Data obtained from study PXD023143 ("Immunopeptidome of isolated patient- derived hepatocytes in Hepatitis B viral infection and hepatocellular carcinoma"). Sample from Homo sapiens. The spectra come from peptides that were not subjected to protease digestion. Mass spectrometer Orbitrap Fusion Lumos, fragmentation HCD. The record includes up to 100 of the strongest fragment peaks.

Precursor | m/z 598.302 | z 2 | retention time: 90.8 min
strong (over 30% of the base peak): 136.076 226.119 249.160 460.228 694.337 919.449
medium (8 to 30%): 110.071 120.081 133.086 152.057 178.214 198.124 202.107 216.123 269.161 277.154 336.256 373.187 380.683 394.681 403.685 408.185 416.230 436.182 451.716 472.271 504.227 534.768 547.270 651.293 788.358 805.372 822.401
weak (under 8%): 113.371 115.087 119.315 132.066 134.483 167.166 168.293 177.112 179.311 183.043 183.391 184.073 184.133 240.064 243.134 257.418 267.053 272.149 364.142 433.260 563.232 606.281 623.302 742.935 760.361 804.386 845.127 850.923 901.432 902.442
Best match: LYPQFMFHL, 0.99
Modifications: none | Molecular formula: C60H82N12O12S | Calculated mass: 1194.5896 Da | Share of listed intensity explained: 66% | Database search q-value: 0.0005 | Order not fixed by the main ion series: L1-Y2, H8-L9
Ions assigned: {"460.228": "y7++", "249.160": "a2", "919.449": "y7", "136.076": "immonium Y", "694.337": "y5", "226.119": "int PQ", "269.161": "y2", "651.293": "int PQFMF", "822.401": "y6", "805.372": "y6-NH3", "110.071": "immonium H", "547.270": "y4", "788.358": "int PQFMFH", "277.154": "b2", "373.187": "int PQF", "451.716": "y7-NH3++", "198.124": "int PQ-CO", "416.230": "y3", "504.227": "int PQFM", "120.081": "immonium F"}